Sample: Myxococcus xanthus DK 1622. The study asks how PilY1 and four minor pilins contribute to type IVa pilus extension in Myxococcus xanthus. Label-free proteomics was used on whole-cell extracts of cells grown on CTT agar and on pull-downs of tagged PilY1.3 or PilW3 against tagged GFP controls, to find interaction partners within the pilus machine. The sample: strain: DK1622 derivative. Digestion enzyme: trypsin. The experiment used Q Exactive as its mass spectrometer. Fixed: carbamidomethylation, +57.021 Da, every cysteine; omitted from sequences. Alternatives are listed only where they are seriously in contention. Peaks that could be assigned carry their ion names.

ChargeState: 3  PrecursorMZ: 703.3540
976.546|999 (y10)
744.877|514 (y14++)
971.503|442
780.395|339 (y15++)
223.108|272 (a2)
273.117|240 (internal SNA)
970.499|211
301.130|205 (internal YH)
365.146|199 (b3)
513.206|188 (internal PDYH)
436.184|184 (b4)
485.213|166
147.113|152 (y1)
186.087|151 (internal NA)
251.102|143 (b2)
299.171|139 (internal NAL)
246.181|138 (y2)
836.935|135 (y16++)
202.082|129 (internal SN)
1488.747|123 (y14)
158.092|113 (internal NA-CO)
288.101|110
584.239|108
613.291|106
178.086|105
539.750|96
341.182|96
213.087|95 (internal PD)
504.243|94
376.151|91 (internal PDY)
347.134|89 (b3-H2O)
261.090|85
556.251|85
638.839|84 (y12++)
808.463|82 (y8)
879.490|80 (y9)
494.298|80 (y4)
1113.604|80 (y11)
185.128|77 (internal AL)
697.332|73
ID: YSNALAPDYHPAGGSLTFVK
How sure: confident, 99%
PTMs: none
Chemical formula: C97H142N24O29
Theoretical neutral mass: 2107.0375 Da
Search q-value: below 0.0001
Species: Myxococcus xanthus
Precursor neutral mass: 2107.040 Da